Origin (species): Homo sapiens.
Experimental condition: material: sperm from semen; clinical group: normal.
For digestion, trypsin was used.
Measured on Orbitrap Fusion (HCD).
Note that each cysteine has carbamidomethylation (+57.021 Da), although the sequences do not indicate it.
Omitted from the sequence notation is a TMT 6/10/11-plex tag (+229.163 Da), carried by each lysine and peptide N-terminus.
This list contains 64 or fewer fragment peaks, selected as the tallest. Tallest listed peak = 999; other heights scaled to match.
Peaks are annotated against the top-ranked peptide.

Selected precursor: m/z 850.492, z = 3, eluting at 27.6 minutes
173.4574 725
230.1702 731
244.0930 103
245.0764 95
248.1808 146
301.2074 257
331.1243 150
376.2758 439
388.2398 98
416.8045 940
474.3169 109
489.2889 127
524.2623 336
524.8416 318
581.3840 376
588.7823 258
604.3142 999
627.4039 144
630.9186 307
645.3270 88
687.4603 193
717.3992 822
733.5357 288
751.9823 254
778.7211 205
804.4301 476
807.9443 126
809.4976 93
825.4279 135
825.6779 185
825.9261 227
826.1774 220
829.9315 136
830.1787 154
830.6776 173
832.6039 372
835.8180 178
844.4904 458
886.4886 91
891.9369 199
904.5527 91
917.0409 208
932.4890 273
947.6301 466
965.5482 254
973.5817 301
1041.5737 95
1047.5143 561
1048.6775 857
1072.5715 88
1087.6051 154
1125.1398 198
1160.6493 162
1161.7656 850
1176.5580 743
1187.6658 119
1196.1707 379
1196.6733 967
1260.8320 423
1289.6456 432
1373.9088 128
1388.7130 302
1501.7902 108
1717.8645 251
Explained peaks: 376.2758 = y1+; 733.5357 = y2+; 832.6039 = y3+; 416.8045 = y3++; 947.6301 = y4+; 474.3169 = y4++; 1048.6775 = y5+; 524.8416 = y5++; 1161.7656 = y6+; 581.3840 = y6++; 1260.8320 = y7+; 630.9186 = y7++; 1373.9088 = y8+; 687.4603 = y8++; 751.9823 = y9++; 809.4976 = y10++; 917.0409 = y12++; 973.5817 = y13++; 1125.1398 = y16++; 301.2074 = b1+; 388.2398 = b2+; 489.2889 = b3+; 604.3142 = b4+; 717.3992 = b5+; 804.4301 = b6+; 932.4890 = b7+; 1047.5143 = b8+; 1176.5580 = b9+; 1289.6456 = b10+; 1388.7130 = b11+; 1501.7902 = b12+; 1717.8645 = b14+; 1087.6051 = b16++; 844.4904 = prec-H2O+++; 244.0930 = QD internal; 245.0764 = DE internal; 331.1243 = SQD internal; 230.1702 = whole tag
Shortlist:
  ASTDLSQDELVLTDVKK, firm, 99%
Elemental formula: C103[13C]12H196N23[15N]3O37
Backbone bonds with an ion: 16 of 16
From protein: Cilia- and flagella-associated protein 43 (CFAP43, Q8NDM7)
Residues: 767-783
Organism: Homo sapiens
Precursor neutral mass: 2548.454 Da